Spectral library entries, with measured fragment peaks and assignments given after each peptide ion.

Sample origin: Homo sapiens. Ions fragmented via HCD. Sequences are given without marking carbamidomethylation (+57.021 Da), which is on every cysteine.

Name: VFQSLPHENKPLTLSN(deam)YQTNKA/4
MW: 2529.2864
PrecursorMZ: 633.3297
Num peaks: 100
101.072 16 imm. Q
102.056 5 imm. E
110.072 7 imm. H
120.081 100 imm. F
127.087 4
129.103 32
130.087 5
136.076 28 imm. Y
143.118 3
147.113 11
155.082 7
159.077 5
165.103 8
173.129 7
175.119 7
183.150 6 int LP-CO
186.124 12
187.144 6 int LT-CO
197.129 3 int LT-H2O
198.088 5 int QS-H2O
199.181 9
201.124 8 y2-NH3
211.145 3 int LP
214.119 7
215.139 5 int LT
216.098 8 int QS
218.150 9 y2
219.150 61 a2
226.119 13
227.175 4
230.114 7 int QT
235.119 7 int PH
243.146 4 int NK
244.166 4
247.145 16 b2
251.103 3
259.108 3
260.198 4
276.135 15 int FQ
294.182 4
311.172 8 int QSL-H2O
327.166 4
329.183 6 int QSL
332.193 5 y3
338.183 6
345.156 6 int FQS-H2O
363.170 15 int FQS
377.182 4
430.706 4
431.208 5
433.242 8 y4
444.704 6
445.206 8 b4-NH3
487.751 7
501.248 3
501.748 5
524.247 6
544.274 3 y5-NH3
561.300 6 y5
606.302 7 int PHENK
652.667 8 y17+++
653.280 6
653.346 5
654.293 5
719.381 3
724.364 13 y6
750.383 4
750.714 6
756.056 6
756.386 14
762.056 4 y20+++
772.397 4
782.333 11
790.468 5
808.463 3
811.081 8 y21+++
813.358 4
816.438 3
836.359 7
839.391 11 y7
889.402 3
889.539 3
893.399 4
895.417 10
900.426 8
917.467 4
926.422 17 y8
937.504 5
969.488 4 y17-H2O++
969.988 5 y17-NH3++
978.496 17 y17++
1002.484 4
1008.502 4
1009.505 5
1039.510 7 y9
1052.608 7
1079.054 4
1140.554 7 y10
1172.568 4
1350.691 5 y12
Chance of being right: 99%

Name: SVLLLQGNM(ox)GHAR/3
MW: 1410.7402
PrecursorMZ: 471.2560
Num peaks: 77
110.072 2 imm. H
114.056 1
114.092 9
128.107 1
129.103 2
131.118 7
136.077 1
159.113 100 a2
168.077 1
170.117 3
173.128 2
175.120 13 y1
185.165 1
187.108 45 b2
199.181 46 int LL-CO
208.098 2
213.994 2
225.124 3
227.176 32 int LL
240.527 1
242.151 10 int LQ
242.514 1
244.166 2
246.157 11 y2
255.146 3
255.170 8
262.139 3 y5-CH4SO++
270.157 2
273.033 2
282.184 2 b3-H2O
284.011 9
294.141 2 y5++
300.193 25 b3
302.198 9
314.161 2
339.161 6
351.163 3 y6++
355.235 2 int LLQ
362.258 2
371.160 2 y7-NH3++
372.598 2
379.671 6 y7++
383.217 8 y3
394.184 2
394.675 3
402.697 12
403.193 20
404.004 2
426.187 2
434.698 23
435.018 8
435.191 30 y8-NH3++
440.239 17 y4
443.705 4 y8++
450.727 6
482.727 11
500.246 15 y9++
516.275 2
523.275 3 y5-CH4SO
556.789 2 y10++
557.293 2 y10++ M+1
587.275 2 y5
613.319 2
637.318 3 y6-CH4SO
694.341 39 y7-CH4SO
701.310 6 y6
715.695 2
758.337 36 y7
805.374 4
822.401 14 y8-CH4SO
869.370 3 y8-NH3
886.395 12 y8
887.410 2
935.490 3 y9-CH4SO
999.479 6 y9
1354.613 2
1426.420 2
Chance of being right: 99%